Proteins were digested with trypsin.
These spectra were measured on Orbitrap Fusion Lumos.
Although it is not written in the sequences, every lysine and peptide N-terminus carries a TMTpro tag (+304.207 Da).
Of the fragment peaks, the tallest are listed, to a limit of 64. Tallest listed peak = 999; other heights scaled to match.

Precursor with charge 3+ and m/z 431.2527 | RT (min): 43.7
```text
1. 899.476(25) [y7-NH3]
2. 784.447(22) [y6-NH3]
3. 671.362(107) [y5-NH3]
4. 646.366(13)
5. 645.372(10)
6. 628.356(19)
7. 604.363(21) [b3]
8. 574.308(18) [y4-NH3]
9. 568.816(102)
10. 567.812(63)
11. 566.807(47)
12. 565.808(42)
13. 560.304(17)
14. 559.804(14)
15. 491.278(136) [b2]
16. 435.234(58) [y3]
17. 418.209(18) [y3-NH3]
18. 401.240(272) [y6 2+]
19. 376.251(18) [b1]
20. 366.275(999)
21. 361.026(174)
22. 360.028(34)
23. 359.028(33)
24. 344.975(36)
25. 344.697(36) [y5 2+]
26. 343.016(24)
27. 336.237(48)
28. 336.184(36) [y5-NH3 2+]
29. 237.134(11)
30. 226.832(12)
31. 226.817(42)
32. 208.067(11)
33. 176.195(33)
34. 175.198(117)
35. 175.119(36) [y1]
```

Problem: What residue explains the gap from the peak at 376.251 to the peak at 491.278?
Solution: The step is 115.027; aspartate (D) has residue mass 115.027 and matches it.

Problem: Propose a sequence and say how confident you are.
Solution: ADLPRPYR (confidence 0.99)

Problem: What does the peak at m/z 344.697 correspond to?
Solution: Peak m/z 344.697 -> y5 2+: the last 5 residues (PRPYR), charge 2+.

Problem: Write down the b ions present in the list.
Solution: b1, b2 and b3.